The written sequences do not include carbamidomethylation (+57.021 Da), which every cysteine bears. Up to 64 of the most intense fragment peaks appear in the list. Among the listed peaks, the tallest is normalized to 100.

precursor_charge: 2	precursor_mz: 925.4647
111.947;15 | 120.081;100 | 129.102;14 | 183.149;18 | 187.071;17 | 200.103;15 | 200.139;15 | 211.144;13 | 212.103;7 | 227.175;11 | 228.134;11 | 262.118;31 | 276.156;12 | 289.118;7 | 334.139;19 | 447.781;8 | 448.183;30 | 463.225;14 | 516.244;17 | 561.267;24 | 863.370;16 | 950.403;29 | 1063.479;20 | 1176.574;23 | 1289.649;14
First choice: DAFNIILLSNTQEDEK
Estimated confidence: 99%
Other possibilities: -
Mods: none; Formula: C80H128N20O30; Bond coverage: 9 of 15; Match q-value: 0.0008
What each peak is:
m/z 120.081: imm. F
m/z 262.118: internal-FN
m/z 448.183: b_4
m/z 950.403: y_8
m/z 561.267: b_5
m/z 1176.574: y_10
m/z 1063.479: y_9
m/z 334.139: b_3
m/z 187.071: b_2
m/z 863.370: y_7
m/z 200.139: internal-NI-CO
m/z 129.102: y_1-H2O
m/z 1289.649: y_11
m/z 276.156: y_2
m/z 228.134: internal-NI
m/z 227.175: internal-II

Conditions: Sample species: Synechococcus elongatus PCC 7942 = FACHB-805. Proteolytic enzyme: trypsin. Instrument used: Q Exactive.